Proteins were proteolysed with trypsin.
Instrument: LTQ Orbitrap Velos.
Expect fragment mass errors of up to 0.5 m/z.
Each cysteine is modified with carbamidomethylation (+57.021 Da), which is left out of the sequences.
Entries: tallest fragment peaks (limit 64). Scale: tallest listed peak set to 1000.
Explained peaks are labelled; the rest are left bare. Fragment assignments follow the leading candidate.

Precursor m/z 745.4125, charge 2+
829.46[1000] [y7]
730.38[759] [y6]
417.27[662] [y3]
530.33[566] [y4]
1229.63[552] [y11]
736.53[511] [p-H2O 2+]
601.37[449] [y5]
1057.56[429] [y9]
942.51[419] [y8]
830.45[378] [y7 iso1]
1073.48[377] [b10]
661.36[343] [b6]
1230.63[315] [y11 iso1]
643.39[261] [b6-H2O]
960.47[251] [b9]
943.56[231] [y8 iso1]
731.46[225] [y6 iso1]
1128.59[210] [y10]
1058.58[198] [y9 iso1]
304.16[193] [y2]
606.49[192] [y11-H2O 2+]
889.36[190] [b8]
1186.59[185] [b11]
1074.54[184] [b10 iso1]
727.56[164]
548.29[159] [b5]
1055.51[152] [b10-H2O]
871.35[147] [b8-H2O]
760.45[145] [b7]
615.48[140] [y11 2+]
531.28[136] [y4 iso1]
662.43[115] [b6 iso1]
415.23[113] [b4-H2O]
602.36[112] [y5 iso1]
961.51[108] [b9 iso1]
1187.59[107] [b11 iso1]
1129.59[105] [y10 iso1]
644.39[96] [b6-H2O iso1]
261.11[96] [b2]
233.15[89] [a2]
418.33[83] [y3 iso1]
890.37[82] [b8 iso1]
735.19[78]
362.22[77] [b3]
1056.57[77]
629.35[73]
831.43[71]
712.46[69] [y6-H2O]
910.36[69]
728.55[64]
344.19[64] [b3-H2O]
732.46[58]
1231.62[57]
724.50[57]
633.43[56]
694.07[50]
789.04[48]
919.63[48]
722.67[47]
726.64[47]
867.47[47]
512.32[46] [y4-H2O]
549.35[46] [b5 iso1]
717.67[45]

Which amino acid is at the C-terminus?
Residue: arginine (R).

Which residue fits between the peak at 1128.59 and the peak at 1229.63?
Between the peaks lies a gap of 101.04, matching threonine (T), for which the residue mass is 101.05.

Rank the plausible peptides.
FLTADIVEAILER
Probability correct: 99%

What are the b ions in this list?
b2, b3, b5, b6, b7, b8, b9, b10 and b11.

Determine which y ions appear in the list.
y2, y3, y4, y5, y6, y7, y8, y9, y10 and y11.

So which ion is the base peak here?
m/z 829.46 is labelled y7, which refers to the last 7 residues (VEAILER), charge 1+.